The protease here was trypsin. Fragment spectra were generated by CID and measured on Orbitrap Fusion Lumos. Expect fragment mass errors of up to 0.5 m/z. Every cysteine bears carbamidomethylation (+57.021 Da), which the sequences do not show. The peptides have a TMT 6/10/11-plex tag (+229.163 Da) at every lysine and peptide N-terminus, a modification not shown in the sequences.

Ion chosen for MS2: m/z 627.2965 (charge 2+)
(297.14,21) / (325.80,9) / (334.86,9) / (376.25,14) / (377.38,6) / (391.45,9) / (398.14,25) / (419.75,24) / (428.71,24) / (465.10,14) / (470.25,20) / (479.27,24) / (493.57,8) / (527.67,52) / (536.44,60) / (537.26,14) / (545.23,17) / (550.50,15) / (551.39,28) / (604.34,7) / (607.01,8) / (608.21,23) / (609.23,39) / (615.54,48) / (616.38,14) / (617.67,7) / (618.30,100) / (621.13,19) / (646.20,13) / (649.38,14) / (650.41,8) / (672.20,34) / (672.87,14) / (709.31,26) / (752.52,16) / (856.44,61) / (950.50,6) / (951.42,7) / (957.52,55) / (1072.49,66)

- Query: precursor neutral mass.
  1252.578 Da, obtained as 2 × (m/z − 1.00728).

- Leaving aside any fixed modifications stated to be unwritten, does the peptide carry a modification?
  No, nothing to report.

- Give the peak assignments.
  297.14 y(2)
398.14 y(3)
545.23 y(4)
646.20 y(5)
608.21 b(4)
709.31 b(5)
856.44 b(6)
957.52 b(7)
1072.49 b(8)
618.30 p-H2O^2

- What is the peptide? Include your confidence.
  ASGYTFTDY (confidence 99%)